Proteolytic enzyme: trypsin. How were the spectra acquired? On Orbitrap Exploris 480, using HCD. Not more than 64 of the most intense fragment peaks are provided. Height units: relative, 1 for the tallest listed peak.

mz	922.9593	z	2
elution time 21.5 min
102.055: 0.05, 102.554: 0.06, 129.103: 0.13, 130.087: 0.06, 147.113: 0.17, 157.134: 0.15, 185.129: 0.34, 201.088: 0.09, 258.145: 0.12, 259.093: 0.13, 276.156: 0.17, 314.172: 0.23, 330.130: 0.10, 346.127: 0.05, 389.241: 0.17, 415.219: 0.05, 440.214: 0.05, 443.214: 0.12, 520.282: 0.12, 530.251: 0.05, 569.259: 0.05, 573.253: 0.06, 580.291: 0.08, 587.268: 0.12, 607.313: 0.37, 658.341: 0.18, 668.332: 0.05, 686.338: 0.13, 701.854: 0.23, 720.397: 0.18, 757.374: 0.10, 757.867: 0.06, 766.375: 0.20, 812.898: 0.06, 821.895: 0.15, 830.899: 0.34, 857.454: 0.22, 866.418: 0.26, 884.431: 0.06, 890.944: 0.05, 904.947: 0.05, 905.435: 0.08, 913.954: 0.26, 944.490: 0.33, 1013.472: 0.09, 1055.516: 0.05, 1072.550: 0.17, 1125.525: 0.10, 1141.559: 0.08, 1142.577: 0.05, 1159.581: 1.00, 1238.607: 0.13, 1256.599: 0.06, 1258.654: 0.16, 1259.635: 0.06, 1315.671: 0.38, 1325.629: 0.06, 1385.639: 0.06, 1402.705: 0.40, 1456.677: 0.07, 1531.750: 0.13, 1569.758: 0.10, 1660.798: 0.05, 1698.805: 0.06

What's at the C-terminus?
K (lysine).

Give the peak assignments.
147.113,y1 +K
276.156,y2 +E
389.241,y3 +L
520.282,y4 +M
607.313,y5 +S
720.397,y6 +L
857.454,y7 +H
944.490,y8 +S
1072.550,y9 +Q
1159.581,y10 +S
580.291,y10(2+)
1258.654,y11 +V
1315.671,y12 +G
658.341,y12(2+)
1402.705,y13 +S
701.854,y13(2+)
1531.750,y14 +E
766.375,y14(2+)
1660.798,y15 +E
830.899,y15(2+)
866.418,y16(2+) +A
185.129,b2 +LA
314.172,b3 +E
443.214,b4 +E
530.251,b5 +S
587.268,b6 +G
686.338,b7 +V
1125.525,b11
1238.607,b12 +L
1325.629,b13 +S
1456.677,b14 +M
1569.758,b15 +L
1698.805,b16 +E
129.103,y1-18
130.087,y1-17
258.145,y2-18
1055.516,y9-17
757.374,y14-18(2+)
757.867,y14-17(2+)
821.895,y15-18(2+)
569.259,b6-18
668.332,b7-18
157.134,a2
415.219,a4
913.954,prec-18(2+)
201.088,int AE
259.093,int EE
330.130,int AEE
346.127,int EES
102.055,imm E

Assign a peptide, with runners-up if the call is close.
LAEESGVSQSHLSMLEK
Assignment confidence: almost certain